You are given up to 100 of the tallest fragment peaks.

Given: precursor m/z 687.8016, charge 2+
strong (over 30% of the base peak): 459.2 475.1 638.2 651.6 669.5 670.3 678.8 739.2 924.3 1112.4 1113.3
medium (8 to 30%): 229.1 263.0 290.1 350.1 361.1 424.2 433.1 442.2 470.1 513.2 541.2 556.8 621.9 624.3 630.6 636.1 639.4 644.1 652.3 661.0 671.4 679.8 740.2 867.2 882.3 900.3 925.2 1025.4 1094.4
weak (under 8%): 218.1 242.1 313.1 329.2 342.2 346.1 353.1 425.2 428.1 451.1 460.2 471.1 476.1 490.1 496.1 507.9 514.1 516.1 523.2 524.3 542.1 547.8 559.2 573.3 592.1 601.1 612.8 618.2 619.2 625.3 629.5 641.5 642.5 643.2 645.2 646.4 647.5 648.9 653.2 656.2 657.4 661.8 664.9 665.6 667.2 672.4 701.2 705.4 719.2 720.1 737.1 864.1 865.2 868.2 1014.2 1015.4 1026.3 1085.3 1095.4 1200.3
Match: VM(+31.99)STGQTYNADR
Confidence: strong
Molecular formula: C54H87N17O23S; Calculated monoisotopic mass: 1373.5881 Da; Backbone bonds with an ion: 10 of 11; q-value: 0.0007; Source protein: Elongation factor 4 (lepA, P60787); Location: 225-236; Organism: Escherichia coli
Fragment matches:
mz,ion
263.0,b2
290.1,y2
350.1,b3
361.1,y3
433.1,b4-H2O
451.1,b4
475.1,y4
476.1,y4 13C
490.1,b5-H2O
513.2,y9(2+)
556.8,y10(2+)
618.2,b6-H2O
636.1,b6
638.2,y5
678.8,p-H2O(2+)
719.2,b7-H2O
737.1,b7
739.2,y6
740.2,y6 13C
867.2,y7
868.2,y7 13C
882.3,b8-H2O
900.3,b8
924.3,y8
925.2,y8 13C
1014.2,b9
1025.4,y9
1026.3,y9 13C
1085.3,b10
1094.4,y10-H2O
1112.4,y10
1113.3,y10 13C
1200.3,b11

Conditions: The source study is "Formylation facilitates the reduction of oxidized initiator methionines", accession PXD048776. Species: Escherichia coli. Sample conditions: method: C18 nanoLC, Orbitrap Fusion Lumos, positive mode, DDA CID. For digestion, trypsin was used. Acquired with CID fragmentation. Fragment tolerance: 0.5 m/z.